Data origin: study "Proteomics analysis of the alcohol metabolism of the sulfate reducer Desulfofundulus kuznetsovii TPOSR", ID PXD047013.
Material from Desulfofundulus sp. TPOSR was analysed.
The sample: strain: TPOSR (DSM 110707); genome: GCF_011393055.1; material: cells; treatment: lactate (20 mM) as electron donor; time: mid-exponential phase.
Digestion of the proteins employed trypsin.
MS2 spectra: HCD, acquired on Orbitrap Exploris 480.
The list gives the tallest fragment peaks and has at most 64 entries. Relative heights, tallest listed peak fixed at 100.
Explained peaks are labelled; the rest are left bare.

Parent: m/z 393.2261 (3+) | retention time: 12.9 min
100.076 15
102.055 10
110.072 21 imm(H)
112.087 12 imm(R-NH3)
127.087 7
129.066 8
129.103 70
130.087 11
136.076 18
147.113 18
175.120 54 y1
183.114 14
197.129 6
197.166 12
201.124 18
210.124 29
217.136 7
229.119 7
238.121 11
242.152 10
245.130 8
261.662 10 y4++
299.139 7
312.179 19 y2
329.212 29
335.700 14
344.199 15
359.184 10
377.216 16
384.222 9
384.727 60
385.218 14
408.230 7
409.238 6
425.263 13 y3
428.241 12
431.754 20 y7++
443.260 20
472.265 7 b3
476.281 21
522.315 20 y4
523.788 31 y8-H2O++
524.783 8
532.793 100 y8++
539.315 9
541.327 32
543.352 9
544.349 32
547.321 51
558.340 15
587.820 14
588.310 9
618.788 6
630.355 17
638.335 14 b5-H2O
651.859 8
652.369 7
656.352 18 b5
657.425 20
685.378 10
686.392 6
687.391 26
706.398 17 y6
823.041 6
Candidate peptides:
1) LW[+15.9949]RPSPLHR [probable]
Modifications: oxidation on W2
Formula: C54H84N18O12
Calculated mass: 1176.6516 Da
Mass error: +4.1 ppm
Explained intensity: 31%
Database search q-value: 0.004
Source protein: Tryptophan synthase beta chain (trpB, A0A1M6HEH4)
Protein positions: 76-84